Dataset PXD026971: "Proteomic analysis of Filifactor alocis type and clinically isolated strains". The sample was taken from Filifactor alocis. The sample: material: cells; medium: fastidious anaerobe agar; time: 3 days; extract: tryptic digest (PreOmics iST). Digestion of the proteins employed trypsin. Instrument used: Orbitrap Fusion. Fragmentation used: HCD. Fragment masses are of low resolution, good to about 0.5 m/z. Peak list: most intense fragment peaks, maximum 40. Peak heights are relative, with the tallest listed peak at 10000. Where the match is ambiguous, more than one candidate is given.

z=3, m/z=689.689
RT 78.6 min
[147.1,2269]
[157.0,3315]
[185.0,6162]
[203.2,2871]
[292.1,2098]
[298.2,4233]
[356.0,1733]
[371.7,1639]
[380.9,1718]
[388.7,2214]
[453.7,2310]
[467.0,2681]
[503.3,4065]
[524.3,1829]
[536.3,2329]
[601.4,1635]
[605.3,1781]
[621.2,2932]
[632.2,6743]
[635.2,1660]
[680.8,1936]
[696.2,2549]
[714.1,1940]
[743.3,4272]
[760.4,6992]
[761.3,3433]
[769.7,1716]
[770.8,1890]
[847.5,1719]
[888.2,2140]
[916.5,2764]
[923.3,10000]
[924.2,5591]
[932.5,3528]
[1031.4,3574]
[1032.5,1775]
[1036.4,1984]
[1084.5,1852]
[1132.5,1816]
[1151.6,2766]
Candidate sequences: {"IAIITDSTTDIYQEDLQK": 0.99}
Modifications: none; Elemental formula: C90H147N21O34; Calculated monoisotopic mass: 2066.0419 Da; Matched intensity: 58%; Bonds covered: 9 of 17; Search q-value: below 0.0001
Peak labels:
[147.1,2269] y1
[157.0,3315] a2
[185.0,6162] b2
[203.2,2871] n/a
[292.1,2098] n/a
[298.2,4233] b3
[356.0,1733] n/a
[371.7,1639] n/a
[380.9,1718] y6++
[388.7,2214] n/a
[453.7,2310] n/a
[467.0,2681] n/a
[503.3,4065] y4
[524.3,1829] n/a
[536.3,2329] n/a
[601.4,1635] n/a
[605.3,1781] n/a
[621.2,2932] n/a
[632.2,6743] y5
[635.2,1660] n/a
[680.8,1936] n/a
[696.2,2549] b7-H2O
[714.1,1940] n/a
[743.3,4272] n/a
[760.4,6992] y6
[761.3,3433] y6 isotope
[769.7,1716] n/a
[770.8,1890] n/a
[847.5,1719] n/a
[888.2,2140] n/a
[916.5,2764] b9
[923.3,10000] y7
[924.2,5591] y7 isotope
[932.5,3528] n/a
[1031.4,3574] b10
[1032.5,1775] b10 isotope
[1036.4,1984] y8
[1084.5,1852] n/a
[1132.5,1816] n/a
[1151.6,2766] y9